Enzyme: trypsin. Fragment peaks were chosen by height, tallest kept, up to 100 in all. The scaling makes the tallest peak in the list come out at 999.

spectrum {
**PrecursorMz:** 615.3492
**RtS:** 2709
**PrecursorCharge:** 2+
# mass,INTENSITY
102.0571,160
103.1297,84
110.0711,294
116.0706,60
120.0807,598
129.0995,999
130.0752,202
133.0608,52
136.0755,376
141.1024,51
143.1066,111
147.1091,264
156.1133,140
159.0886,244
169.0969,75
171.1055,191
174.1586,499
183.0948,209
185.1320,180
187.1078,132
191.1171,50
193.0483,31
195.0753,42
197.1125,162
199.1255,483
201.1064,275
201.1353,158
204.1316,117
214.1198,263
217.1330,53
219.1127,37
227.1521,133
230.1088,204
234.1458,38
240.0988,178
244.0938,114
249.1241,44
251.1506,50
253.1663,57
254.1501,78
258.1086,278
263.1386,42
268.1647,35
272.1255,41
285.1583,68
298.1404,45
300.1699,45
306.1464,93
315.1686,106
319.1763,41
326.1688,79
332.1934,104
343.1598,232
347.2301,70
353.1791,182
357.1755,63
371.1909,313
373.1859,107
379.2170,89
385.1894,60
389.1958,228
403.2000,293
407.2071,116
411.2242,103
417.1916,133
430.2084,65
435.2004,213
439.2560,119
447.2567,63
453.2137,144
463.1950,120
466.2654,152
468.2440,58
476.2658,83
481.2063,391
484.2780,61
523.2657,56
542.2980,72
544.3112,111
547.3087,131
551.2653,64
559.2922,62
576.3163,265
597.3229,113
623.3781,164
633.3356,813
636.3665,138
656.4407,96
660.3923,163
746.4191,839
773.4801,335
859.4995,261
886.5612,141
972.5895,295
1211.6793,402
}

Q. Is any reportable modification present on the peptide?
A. Negative.

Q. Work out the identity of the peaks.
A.
Imm-F: 120.08
y2-NH3: 187.11
y2: 204.13
b2-H2O: 240.10
b2: 258.11
internal LGP: 268.16
y3-NH3: 315.17
y3: 332.19
b3-H2O: 353.18
b3: 371.19
internal PFQ: 373.19
internal GPFQ: 430.21
b4-H2O: 466.27
b4: 484.28
y5-NH3: 559.29
y5: 576.32
y6: 633.34
b6-H2O: 636.37
y7: 746.42
y8: 859.50
y9: 972.59

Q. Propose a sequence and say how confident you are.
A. QELILGPFQGK, 99%